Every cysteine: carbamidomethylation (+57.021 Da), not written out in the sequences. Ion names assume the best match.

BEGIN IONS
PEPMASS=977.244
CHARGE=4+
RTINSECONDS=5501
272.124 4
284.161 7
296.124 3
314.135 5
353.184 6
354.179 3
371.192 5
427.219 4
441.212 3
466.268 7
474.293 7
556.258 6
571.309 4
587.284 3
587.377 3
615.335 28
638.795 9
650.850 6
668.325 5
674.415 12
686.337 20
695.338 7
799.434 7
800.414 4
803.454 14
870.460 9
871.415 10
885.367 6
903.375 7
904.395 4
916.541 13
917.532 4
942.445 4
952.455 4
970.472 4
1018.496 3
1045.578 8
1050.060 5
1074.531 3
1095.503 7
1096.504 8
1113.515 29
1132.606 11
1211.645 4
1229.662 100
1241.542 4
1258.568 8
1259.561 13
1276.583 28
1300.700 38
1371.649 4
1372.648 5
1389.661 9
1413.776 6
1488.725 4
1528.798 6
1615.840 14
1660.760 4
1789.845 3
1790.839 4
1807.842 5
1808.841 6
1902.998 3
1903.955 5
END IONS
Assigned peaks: y4 at 474.293, y5 +I at 587.377, y6 +S at 674.415, y7 +E at 803.454, y8 +I at 916.541, y9 +E at 1045.578, y10 +S at 1132.606, y11 +P at 1229.662, y11²⁺ at 615.335, y12 +A at 1300.700, y12²⁺ at 650.850, y13 +I at 1413.776, y14 +D at 1528.798, y15 +S at 1615.840, y18 +SSI at 1902.998, y20²⁺ +PV at 1050.060, b7 at 587.284, b10 +DNS at 903.375, b12 +PL at 1113.515, b13 +Y at 1276.583, b14 +I at 1389.661, b15 +V at 1488.725, b17 +DG at 1660.760, b18 +F at 1807.842, y11-H2O at 1211.645, y15-H2O²⁺ at 799.434, b5-H2O at 354.179, b6-H2O at 441.212, b10-H2O at 885.367, b12-H2O at 1095.503, b12-NH3 at 1096.504, b13-H2O at 1258.568, b13-NH3 at 1259.561, b14-H2O at 1371.649, b14-NH3 at 1372.648, b18-H2O at 1789.845, b18-NH3 at 1790.839, int VDG at 272.124, int PVS at 284.161, int PSE-H2O at 296.124, int PSE at 314.135, int PVSS at 371.192, int PSEI at 427.219, int PSEIE at 556.258, int PVSSIS at 571.309, b18 13C at 1808.841
Proposed peptide: GGGSLSQDNSPLYIVDGFPVSSISDIAPSEIESIDVLK
Assignment confidence: near certain, 99%
Also possible: none close
PTMs: none; Calculated monoisotopic mass: 3904.9470 Da; Intensity explained: 81%; Backbone bonds with an ion: 21 of 37; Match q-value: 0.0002; Species: Segatella baroniae; Precursor neutral mass: 3904.947 Da; Residues the ladder does not order: G1-Q7, D8-S10, P11-L12, D16-G17, P19-V20, S21-I23, D35-K38

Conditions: Species: Segatella baroniae B14. Experimental condition: strain: B14; material: cells; medium: M2-B. Enzyme: trypsin. MS2 spectra: HCD, acquired on Q Exactive HF.